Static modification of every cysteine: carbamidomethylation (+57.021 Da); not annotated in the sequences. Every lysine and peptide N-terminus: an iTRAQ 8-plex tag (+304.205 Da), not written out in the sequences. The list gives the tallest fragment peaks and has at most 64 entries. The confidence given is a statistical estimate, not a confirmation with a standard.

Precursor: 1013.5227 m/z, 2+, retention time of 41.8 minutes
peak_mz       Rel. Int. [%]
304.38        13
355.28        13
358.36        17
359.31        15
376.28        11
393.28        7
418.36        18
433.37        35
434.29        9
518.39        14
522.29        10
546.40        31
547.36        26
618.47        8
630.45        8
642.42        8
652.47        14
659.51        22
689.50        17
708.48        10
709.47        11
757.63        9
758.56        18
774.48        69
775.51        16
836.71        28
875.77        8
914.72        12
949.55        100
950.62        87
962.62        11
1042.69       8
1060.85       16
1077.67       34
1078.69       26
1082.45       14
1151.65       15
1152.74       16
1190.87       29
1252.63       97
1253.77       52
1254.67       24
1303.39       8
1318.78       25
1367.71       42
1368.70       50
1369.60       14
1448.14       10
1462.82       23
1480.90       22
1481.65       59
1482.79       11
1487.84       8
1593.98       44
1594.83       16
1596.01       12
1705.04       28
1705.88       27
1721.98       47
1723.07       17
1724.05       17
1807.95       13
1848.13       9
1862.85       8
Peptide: QLLDTSDIQGEEFAR (confidence 0.99)
Mods: only the fixed ones
Calculated mass: 2025.0322 Da
Precursor error: -0.6 ppm
Explained intensity: 52%
Bonds covered: 11 of 14
Measured neutral mass: 2025.031 Da
Order not fixed by the main ion series: G10-E11, F13-R15
Ion assignments:
393.28  y3
522.29  y4
708.48  y6
949.55  y8
1151.65  y10
1252.63  y11
1367.71  y12
1480.90  y13
1593.98  y14
433.37  b1
546.40  b2
659.51  b3
774.48  b4
962.62  b6
1077.67  b7
1190.87  b8
1318.78  b9
376.28  y3-NH3
1462.82  y13-H2O
642.42  b3-NH3
757.63  b4-NH3
1487.84  b11-NH3
518.39  a2
434.29  b1 13C
775.51  b4 13C
1078.69  b7 13C
1253.77  y11 13C
1594.83  y14 13C

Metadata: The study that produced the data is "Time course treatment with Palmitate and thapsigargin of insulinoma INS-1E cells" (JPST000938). Taxon: Rattus rattus. Sample conditions: material: INS-1E insulinoma cells; strain: INS-1E. Digestion: trypsin. Acquired on LTQ Orbitrap Velos with CID. Low-resolution MS/MS; allow 0.5 m/z on fragment masses.